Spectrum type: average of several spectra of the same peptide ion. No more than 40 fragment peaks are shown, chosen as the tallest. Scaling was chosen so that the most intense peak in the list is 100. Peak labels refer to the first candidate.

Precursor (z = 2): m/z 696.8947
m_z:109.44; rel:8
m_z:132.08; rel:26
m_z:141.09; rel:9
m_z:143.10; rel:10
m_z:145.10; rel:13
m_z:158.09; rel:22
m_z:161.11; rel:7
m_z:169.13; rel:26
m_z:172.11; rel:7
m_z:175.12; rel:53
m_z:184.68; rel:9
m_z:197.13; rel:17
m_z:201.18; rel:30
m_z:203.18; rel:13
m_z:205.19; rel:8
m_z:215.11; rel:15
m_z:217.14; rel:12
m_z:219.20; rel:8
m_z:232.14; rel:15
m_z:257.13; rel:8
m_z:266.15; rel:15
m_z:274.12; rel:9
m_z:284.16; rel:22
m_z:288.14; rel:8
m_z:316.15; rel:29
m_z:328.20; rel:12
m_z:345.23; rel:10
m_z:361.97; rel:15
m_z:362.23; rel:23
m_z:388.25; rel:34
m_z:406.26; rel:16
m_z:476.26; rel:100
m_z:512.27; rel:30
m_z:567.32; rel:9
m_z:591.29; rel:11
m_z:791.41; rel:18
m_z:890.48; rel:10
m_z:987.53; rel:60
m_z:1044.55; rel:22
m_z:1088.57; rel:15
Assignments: {"476.26": "y4", "987.53": "y9", "175.12": "y1", "512.27": "internal PVSLD", "316.15": "internal SLD", "169.13": "internal PV-CO", "284.16": "internal PVS", "158.09": "y1-NH3", "791.41": "y7", "197.13": "internal PV", "406.26": "b1", "215.11": "y2-NH3", "266.15": "internal PVS-H2O", "232.14": "y2", "328.20": "y3-NH3", "591.29": "y5", "890.48": "y8", "345.23": "y3"}
What it could be:
1. (+304.21)-TPVSLDMLGR [firm]
PTMs: an iTRAQ 8-plex tag on the N-terminus
Molecular formula: C53[13C]7H105N16[15N]O18S
Monoisotopic mass: 1391.7749 Da
Backbone bonds with an ion: 8 of 9
Order not fixed by the main ion series: S4-L5

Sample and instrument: This sample is of Arabidopsis thaliana origin. MS/MS fragmentation: HCD.